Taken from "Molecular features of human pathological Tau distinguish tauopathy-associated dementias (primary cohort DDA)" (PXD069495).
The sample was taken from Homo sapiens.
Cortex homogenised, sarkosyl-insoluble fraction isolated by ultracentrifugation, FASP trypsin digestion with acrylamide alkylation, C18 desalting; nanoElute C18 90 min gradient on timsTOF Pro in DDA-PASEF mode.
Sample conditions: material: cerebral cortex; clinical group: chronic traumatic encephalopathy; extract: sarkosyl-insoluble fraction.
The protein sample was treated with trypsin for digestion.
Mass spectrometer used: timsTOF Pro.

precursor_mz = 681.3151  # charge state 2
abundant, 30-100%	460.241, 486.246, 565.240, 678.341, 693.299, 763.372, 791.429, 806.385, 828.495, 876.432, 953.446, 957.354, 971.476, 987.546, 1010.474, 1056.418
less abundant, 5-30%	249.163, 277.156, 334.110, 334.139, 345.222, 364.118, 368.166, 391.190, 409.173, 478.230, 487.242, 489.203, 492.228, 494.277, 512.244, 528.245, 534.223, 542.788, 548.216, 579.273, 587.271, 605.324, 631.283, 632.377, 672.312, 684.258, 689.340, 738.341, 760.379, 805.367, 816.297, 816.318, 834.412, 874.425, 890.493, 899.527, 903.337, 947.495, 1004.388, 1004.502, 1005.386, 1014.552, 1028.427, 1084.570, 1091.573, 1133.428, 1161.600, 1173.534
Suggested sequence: TSYGFIQC(pam)SER, 99%
Elemental formula: C58H88N16O20S
Precursor error: +5.5 ppm
Intensity explained: 24%
Source protein: Cold shock domain-containing protein E1 (CSDE1, O75534)
Protein positions: 35-45
Measured neutral mass: 1360.616 Da
Specificity: one end was not made by the enzyme
Residues the ladder does not order: T1-S2, S9-R11
What each peak is: b3-H2O (334.139) | y3 (391.190) | b4 (409.173) | y4-NH3 (548.216) | y4 (565.240) | y9++ (587.271) | parent-H2O++ (672.312) | y5 (693.299) | y6 (806.385) | y7 (953.446) | y8 (1010.474) | y9 (1173.534)